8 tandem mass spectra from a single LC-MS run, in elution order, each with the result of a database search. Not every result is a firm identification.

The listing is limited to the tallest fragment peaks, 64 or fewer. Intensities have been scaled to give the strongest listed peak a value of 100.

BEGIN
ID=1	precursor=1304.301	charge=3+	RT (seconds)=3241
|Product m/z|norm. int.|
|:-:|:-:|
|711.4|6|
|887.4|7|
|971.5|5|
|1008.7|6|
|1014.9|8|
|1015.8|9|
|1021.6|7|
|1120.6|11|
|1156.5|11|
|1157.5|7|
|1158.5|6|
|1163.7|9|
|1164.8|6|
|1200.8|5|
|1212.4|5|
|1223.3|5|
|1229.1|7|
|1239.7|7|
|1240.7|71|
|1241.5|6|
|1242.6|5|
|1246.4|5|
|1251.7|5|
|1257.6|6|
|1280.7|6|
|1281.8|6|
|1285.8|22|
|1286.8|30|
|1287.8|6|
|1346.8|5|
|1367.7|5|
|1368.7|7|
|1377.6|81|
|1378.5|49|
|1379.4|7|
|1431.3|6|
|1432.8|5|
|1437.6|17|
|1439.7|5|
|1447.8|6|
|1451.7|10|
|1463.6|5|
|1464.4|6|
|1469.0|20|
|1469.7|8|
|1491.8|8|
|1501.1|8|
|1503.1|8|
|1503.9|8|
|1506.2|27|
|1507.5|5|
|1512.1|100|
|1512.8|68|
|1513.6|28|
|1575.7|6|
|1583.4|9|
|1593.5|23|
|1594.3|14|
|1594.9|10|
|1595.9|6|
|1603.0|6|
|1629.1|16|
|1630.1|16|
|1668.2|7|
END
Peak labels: 1257.6 [y_12] | 1377.6 [y_25++] | 1512.1 [y_28++ +PGD] | 1593.5 [y_29++ +Y] | 1629.1 [y_30++ +A] | 887.4 [b_8] | 1156.5 [b_11 +PGD] | 1439.7 [b_26++] | 1239.7 [y_12-H2O] | 1240.7 [y_12-NH3] | 1503.1 [y_28-H2O++ or y_28-NH3++] | 1157.5 [b_11 isotope] | 1241.5 [y_12-NH3 isotope]
Top hit: FGADMMAYPGDPSLYHAQFTVRPVPEASALNPMSLK selected as M+2
How sure: tentative, 45%
Other contenders: FGADMMAYPGDPSLYHAQFTVRPVPEASALN(+0.98)PMSLK selected as M+1 (speculative, 25%); FGADMMAYPGDPSLYHAQ(+0.98)FTVRPVPEASALNPMSLK selected as M+1 (speculative, 15%)

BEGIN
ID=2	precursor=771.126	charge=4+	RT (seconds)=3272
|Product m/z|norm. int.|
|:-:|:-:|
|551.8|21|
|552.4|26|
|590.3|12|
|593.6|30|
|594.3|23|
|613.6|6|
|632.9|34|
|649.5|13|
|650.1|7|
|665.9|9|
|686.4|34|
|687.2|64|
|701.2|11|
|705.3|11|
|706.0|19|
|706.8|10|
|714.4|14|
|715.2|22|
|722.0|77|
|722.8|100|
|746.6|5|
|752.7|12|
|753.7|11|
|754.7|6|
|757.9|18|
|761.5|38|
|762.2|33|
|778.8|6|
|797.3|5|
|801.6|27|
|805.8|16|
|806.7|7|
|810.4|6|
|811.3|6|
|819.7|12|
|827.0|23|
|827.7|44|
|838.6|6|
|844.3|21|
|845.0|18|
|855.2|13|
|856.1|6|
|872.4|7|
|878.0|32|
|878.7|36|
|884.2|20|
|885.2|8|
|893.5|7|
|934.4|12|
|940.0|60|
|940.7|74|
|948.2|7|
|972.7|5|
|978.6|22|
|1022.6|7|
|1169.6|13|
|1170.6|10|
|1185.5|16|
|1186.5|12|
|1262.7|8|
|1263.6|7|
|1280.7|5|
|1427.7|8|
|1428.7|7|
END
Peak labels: 686.4 [y_12++] | 722.0 [y_13++ +A] | 778.8 [y_14++ +I] | 827.0 [y_15++ +P] | 551.8 [y_15+++] | 884.2 [y_16++ +N] | 844.3 [y_22+++] | 878.0 [y_23+++ +T] | 940.0 [y_24+++ +W] | 1427.7 [b_11] | 819.7 [b_13++ +PI] | 855.2 [b_14++ +A] | 1262.7 [b_22++] | 593.6 [y_10++ or b_9++] | 714.4 [b_11++ or y_19+++] | 1185.5 [y_10 or b_9] | 1428.7 [b_11 isotope]
Top hit: FDWTEMEFVKNPIAGEPAGQIYHFPR selected as M+2
How sure: good, 95%

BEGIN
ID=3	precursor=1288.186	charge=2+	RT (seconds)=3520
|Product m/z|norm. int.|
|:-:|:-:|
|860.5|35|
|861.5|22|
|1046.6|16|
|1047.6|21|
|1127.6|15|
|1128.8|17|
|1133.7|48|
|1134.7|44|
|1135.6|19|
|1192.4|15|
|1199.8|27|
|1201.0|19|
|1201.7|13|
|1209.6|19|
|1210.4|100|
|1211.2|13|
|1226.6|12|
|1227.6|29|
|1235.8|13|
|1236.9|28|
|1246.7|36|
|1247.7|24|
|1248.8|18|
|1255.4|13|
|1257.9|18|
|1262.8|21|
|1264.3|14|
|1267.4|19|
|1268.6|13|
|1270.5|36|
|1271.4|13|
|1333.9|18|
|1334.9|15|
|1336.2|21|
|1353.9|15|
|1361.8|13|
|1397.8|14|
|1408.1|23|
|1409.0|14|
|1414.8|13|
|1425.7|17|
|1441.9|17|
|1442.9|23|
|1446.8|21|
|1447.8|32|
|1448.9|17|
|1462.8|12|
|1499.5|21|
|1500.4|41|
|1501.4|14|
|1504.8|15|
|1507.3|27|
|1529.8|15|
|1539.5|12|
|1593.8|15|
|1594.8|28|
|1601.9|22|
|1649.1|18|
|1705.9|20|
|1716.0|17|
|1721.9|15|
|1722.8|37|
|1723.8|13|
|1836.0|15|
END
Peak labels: 860.5 [y_8] | 1046.6 [y_9 +W] | 1133.7 [y_10 +S] | 1246.7 [y_11 +L] | 1446.8 [y_13 +SL] | 1593.8 [y_14 +F] | 1722.8 [y_15 +Q(+0.98)] | 1836.0 [y_16 +I] | 1210.4 [y_22++] | 1442.9 [b_14] | 1529.8 [b_15 +S] | 1716.0 [b_16 +W] | 1705.9 [y_15-NH3] | 1414.8 [a_14] | 861.5 [y_8 isotope] | 1247.7 [y_11 isotope] | 1723.8 [y_15 isotope]
Top hit: GVPLSSAQIQ(+0.98)FSLLSWGTAQQDLK
How sure: tentative, 50%
Other contenders: GVPLSSAQIQFSLLSWGTAQQDLK selected as M+1 (speculative, 15%)

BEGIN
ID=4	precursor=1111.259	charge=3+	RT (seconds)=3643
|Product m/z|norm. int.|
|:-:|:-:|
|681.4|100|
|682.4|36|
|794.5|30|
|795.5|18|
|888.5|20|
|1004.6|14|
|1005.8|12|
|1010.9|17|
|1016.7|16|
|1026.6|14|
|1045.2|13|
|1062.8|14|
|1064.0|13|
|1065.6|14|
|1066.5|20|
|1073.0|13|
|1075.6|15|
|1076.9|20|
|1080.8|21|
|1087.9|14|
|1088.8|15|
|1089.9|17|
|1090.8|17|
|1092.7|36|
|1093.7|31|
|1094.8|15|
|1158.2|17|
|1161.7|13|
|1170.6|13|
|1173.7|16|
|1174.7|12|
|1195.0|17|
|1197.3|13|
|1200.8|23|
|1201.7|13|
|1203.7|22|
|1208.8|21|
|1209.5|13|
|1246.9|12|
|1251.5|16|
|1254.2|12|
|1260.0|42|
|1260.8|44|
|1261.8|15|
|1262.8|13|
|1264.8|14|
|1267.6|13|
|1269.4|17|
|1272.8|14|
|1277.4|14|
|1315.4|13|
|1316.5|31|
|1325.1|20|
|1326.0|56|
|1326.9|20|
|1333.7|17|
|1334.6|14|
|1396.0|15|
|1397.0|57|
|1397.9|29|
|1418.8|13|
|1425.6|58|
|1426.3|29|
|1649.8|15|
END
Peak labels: 681.4 [y_7] | 794.5 [y_8 +L] | 1026.6 [y_10 +TM] | 1173.7 [y_11 +F] | 1272.8 [y_12 +V] | 1197.3 [y_24++] | 1418.8 [b_15] | 1325.1 [b_27++] | 1316.5 [b_27-H2O++] | 682.4 [y_7 isotope] | 795.5 [y_8 isotope] | 1174.7 [y_11 isotope]
Top hit: VYGSATAVTSPAELAETPGVGVVFTMLPGPAIAR selected as M+2
How sure: tentative, 60%

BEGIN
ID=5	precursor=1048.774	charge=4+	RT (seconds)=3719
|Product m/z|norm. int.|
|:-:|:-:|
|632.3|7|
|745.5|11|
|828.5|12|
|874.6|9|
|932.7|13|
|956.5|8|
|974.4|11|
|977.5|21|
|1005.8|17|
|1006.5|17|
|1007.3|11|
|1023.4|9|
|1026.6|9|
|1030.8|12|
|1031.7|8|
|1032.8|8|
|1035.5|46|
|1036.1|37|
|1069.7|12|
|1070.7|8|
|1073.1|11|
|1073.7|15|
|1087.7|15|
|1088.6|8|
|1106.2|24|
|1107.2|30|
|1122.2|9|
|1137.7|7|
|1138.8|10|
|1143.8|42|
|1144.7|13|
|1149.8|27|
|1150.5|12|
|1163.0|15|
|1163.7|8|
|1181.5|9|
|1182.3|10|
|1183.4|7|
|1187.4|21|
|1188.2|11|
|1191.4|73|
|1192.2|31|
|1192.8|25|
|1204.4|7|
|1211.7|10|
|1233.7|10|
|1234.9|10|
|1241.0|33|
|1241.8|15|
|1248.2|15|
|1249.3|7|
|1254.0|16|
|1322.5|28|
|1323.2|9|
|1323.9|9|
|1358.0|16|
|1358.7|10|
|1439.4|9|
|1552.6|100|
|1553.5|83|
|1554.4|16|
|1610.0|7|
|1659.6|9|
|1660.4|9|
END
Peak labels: 828.5 [y_7] | 1233.7 [y_10 +YEL] | 932.7 [y_16++] | 1106.2 [y_19++ +VTF] | 1163.0 [y_20++ +L] | 1191.4 [y_21++ +G] | 1241.0 [y_22++ +V] | 1322.5 [y_23++ +Y] | 1439.4 [y_25++ +YA] | 1552.6 [y_27++ +PE] | 1035.5 [y_27+++] | 1073.1 [y_28+++ +L] | 1659.6 [y_29++ +T] | 632.3 [b_6] | 745.5 [b_7 +I] | 974.4 [b_9 +QT] | 1087.7 [b_10 +L] | 1192.8 [b_22++] | 956.5 [b_9-H2O] | 1069.7 [b_10-H2O] | 1358.0 [y_24++ or y_36-H2O+++] | 1088.6 [b_10 isotope]
Top hit: TAIM(+15.99)QAIQTLPEYAYVGLVTFGTHVHVYELGFTEC(+57.02)SK selected as M+2
How sure: good, 90%

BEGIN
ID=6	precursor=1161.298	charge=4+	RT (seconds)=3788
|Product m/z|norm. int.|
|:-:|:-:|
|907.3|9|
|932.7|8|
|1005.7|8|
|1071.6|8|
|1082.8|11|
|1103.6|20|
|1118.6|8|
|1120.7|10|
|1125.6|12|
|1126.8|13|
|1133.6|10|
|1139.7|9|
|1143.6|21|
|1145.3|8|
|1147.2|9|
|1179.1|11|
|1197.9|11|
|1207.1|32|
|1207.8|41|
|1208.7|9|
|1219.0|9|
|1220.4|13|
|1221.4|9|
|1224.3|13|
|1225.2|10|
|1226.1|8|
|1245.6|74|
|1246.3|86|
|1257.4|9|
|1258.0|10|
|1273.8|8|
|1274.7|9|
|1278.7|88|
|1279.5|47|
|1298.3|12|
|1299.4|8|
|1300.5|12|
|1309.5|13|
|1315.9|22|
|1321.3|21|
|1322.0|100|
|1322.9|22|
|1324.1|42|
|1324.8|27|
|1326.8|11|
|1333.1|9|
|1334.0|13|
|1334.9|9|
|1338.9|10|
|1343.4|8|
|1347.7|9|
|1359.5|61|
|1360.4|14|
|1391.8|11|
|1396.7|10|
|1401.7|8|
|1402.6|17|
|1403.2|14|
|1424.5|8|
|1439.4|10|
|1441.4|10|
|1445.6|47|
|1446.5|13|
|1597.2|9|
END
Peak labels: 1391.8 [y_24++] | 1441.4 [y_25++ +V] | 1207.1 [y_32+++] | 1245.6 [y_33+++ +D] | 1278.7 [y_34+++ +V] | 907.3 [b_7] | 1220.4 [b_10 +DPT] | 1221.4 [b_10 isotope]
Top hit: FC(+57.02)EELEVDPTDIVVLVVSHYMNAAVM(+15.99)C(+57.02)EYSKDEFTSGLVK selected as M+2
How sure: speculative, 15%
Other contenders: FC(+57.02)EELEVDPTDIVVLVVSHYM(+15.99)NAAVMC(+57.02)EYSKDEFTSGLVK selected as M+2 (speculative, 15%)

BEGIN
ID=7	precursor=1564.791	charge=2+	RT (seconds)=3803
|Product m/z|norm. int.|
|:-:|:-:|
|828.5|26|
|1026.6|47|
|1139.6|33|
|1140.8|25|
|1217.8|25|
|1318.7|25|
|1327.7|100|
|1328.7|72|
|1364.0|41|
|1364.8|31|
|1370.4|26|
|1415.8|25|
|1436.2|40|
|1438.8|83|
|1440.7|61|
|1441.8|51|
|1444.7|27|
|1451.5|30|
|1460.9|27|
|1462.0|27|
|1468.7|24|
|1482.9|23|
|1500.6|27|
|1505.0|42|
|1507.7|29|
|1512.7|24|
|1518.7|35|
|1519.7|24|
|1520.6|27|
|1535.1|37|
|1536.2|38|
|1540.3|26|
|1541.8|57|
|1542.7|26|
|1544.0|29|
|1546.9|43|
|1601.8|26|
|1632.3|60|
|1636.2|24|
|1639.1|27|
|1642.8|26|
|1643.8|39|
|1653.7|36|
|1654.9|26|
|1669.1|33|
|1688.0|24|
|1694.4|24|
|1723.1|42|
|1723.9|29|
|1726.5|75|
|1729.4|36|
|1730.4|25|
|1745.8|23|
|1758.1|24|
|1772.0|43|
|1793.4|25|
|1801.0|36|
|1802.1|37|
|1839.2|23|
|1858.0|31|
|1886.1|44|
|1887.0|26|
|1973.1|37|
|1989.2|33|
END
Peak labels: 1026.6 [y_8] | 1139.6 [y_9 +L] | 1327.7 [y_11 +GM] | 1440.7 [y_12 +L] | 1642.8 [y_14 +AM] | 1772.0 [y_15 +E] | 1886.1 [y_16 +N] | 1973.1 [y_17 +S] | 1451.5 [y_25++] | 1507.7 [y_26++ +L] | 828.5 [b_7] | 1688.0 [b_15] | 1801.0 [b_16 +L] | 1858.0 [b_17 +G] | 1989.2 [b_18 +M] | 1468.7 [b_13-NH3] | 1140.8 [y_9 isotope] | 1328.7 [y_11 isotope] | 1441.8 [y_12 isotope] | 1802.1 [b_16 isotope] | 1887.0 [y_16 isotope]
Top hit: ILFVQNLPETSNEAMLGMLFQQFPGFR selected as M+1
How sure: good, 90%

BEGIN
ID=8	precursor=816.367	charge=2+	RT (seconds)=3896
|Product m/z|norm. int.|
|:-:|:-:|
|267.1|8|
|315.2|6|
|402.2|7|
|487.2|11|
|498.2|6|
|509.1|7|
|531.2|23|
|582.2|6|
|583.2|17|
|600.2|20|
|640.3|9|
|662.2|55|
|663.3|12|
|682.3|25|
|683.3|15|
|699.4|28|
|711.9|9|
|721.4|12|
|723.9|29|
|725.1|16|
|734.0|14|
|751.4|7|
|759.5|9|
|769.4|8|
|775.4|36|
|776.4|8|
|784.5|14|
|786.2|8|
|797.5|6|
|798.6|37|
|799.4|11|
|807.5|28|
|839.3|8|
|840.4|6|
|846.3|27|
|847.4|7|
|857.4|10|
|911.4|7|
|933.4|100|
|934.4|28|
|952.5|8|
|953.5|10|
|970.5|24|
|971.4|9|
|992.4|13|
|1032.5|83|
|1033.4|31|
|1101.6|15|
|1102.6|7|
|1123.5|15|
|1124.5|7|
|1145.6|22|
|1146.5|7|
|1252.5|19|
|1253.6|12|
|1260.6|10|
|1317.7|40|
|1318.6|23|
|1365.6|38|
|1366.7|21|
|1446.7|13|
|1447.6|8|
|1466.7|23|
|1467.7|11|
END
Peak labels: 267.1 [y_2 +TM(+15.99)] | 531.2 [y_4 +E(+21.98)L] | 662.2 [y_5 +M] | 775.4 [y_6 +I] | 846.3 [y_7 +A] | 933.4 [y_8 +S] | 1032.5 [y_9 +V] | 1145.6 [y_10 +I] | 1260.6 [y_11 +D] | 1317.7 [y_12 +G] | 1446.7 [y_13 +E] | 315.2 [b_3 +NAE] | 487.2 [b_5 +GD] | 600.2 [b_6 +I] | 699.4 [b_7 +V] | 786.2 [b_8 +S] | 857.4 [b_9 +A] | 970.5 [b_10 +I] | 1101.6 [b_11 +M] | 1252.5 [b_12 +E(+21.98)] | 1365.6 [b_13 +L] | 1466.7 [b_14 +T] | 582.2 [b_6-H2O] | 583.2 [b_6-NH3] | 682.3 [b_7-NH3] | 769.4 [b_8-NH3] | 839.3 [b_9-H2O] | 952.5 [b_10-H2O] | 953.5 [b_10-NH3] | 807.5 [precursor-H2O++] | 663.3 [y_5 isotope] | 776.4 [y_6 isotope] | 847.4 [y_7 isotope] | 934.4 [y_8 isotope] | 971.4 [b_10 isotope] | 1033.4 [y_9 isotope] | 1102.6 [b_11 isotope] | 1146.5 [y_10 isotope] | 1253.6 [b_12 isotope] | 1318.6 [y_12 isotope] | 1366.7 [b_13 isotope] | 1447.6 [y_13 isotope] | 1467.7 [b_14 isotope]
Top hit: NAEGDIVSAIMELTM(+15.99) with a sodium ion in place of a proton (+21.982 Da) (unlocalised)
How sure: good, 90%

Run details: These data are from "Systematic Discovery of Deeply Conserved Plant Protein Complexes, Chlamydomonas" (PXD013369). The sample was sourced from Chlamydomonas reinhardtii. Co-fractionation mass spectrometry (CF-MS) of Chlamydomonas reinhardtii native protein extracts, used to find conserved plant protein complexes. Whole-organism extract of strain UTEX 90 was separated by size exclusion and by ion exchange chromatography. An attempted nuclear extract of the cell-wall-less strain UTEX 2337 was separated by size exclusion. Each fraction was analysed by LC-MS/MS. Conditions of this sample: run type: fraction series; material: whole cells; fraction: 50. The protease here was trypsin. Fragmentation by CID. Fragment masses are of low resolution, good to about 0.5 m/z.